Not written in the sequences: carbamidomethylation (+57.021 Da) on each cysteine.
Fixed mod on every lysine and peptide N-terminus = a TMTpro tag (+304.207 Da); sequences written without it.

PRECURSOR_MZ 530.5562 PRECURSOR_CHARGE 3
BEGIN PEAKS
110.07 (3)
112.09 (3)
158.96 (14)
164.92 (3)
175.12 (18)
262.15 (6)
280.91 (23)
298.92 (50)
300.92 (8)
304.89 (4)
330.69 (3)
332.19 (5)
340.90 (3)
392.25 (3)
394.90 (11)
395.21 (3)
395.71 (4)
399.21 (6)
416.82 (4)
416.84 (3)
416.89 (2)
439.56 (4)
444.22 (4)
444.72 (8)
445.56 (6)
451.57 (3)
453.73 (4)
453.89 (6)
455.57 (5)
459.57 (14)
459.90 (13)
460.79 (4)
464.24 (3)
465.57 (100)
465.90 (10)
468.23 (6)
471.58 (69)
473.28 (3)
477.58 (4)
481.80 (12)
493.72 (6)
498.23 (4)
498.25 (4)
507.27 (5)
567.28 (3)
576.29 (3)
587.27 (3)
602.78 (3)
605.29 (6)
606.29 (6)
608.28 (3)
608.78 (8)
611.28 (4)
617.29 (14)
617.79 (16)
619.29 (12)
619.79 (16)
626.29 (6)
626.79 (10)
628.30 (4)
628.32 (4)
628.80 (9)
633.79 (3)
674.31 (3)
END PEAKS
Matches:
#1 SDRGS[+79.9663]HS[+79.9663]HSR, 0.90
Chemical formula: C50[13C]7H95N21[15N]2O26P2 | Mass error: -0.1 ppm | Intensity explained: 10% | Bond coverage: 6 of 9 | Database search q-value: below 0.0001 | Protein: Serine/arginine-rich splicing factor 6 (SRSF6, Q13247) | Location: 253-262 | Protein's organism: Homo sapiens | Measured neutral mass: 1588.647 Da | Stretches of unproven order: G4-S7
What each peak is: y_1 = 175.12, y_3 = 399.21, y_2 = 262.15, y_5-H3PO4 = 605.29, y_4-H3PO4 = 468.23, b_2 = 507.27, b_3^2+ = 332.19, b_5-H3PO4^2+ = 395.21, immonium H = 110.07, immonium R-NH3 = 112.09, b_1 = 392.25

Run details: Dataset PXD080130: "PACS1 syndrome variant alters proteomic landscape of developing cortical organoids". Biological source: Homo sapiens. Proteolytic enzyme: trypsin. Instrument: Orbitrap Fusion Lumos (fragmentation by HCD).